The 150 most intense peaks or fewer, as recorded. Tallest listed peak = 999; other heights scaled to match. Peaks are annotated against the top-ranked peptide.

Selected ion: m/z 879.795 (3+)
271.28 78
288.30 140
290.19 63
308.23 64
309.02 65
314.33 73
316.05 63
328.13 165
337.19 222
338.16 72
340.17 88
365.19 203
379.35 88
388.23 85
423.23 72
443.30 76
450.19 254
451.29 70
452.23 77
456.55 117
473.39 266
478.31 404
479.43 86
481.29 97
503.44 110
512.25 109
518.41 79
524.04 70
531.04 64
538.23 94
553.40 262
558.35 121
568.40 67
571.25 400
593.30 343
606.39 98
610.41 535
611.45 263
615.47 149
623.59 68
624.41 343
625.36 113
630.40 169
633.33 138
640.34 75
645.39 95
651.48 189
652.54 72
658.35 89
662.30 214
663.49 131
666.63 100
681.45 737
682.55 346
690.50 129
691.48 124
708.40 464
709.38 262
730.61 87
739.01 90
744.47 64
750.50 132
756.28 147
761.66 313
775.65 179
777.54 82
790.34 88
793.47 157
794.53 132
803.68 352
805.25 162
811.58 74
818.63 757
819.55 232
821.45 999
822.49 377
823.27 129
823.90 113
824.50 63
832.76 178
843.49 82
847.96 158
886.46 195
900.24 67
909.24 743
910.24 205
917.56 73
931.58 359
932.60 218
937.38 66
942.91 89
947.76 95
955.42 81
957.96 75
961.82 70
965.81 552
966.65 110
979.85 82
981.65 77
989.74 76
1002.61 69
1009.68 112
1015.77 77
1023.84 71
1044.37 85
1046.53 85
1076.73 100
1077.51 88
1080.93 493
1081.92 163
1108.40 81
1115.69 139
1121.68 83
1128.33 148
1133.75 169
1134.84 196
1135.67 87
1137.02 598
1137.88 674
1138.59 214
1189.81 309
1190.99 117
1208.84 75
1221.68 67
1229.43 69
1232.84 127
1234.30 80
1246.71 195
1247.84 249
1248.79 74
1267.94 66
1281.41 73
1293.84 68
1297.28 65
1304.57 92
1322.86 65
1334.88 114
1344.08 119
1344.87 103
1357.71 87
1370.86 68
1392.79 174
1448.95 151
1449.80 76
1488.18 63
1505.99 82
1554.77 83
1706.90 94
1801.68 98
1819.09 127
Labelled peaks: y2 +LR at 288.30 | y4 +HK at 553.40 | y5 +A at 624.41 | y6 +H(cam) at 818.63 | y7 +L at 931.58 | y8 +D at 1046.53 | y8^2 at 524.04 | y9 +S at 1133.75 | y10 +L at 1246.71 | y11^2 +D at 681.45 | y16^2 at 909.24 | y17^2 +L at 965.81 | y19^2 +DD at 1080.93 | y20^2 +L at 1137.02 | y22^2 +GH at 1234.30 | b4 at 365.19 | b5 +L at 478.31 | b6 +D at 593.30 | b7 +D at 708.40 | b8 +L at 821.45 | b17 at 1706.90 | y2-17 at 271.28 | a4 at 337.19 | a8 at 793.47 | y5-18 or y16^3 at 606.39 | b5 iso1 at 479.43 | y5 iso1 at 625.36 | b7 iso1 at 709.38 | y6 iso1 at 819.55 | b8 iso1 at 822.49 | y7 iso1 at 932.60
Sequence: AVGHLDDLPGTLSDLSDLH(cam)AHKLR
Conf.: 35%
Also possible: AVGHLDDLPGTLSDLSDLHAHK(cam)LR (prob. 35%); AVGHLDDLPGTLSDLSDLHAH(cam)KLR (prob. 5%)
Precursor neutral mass: 2636.363 Da

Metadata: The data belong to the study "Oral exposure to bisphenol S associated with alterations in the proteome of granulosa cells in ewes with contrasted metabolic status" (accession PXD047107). Organism: Ovis aries. Sample details: strain: Ile-de-France; material: granulosa cells from preovulatory follicles; fraction: gel band 4. Cleavage enzyme: trypsin. Source instrument: LTQ Orbitrap Velos. Fragment m/z values are accurate only to about 0.5.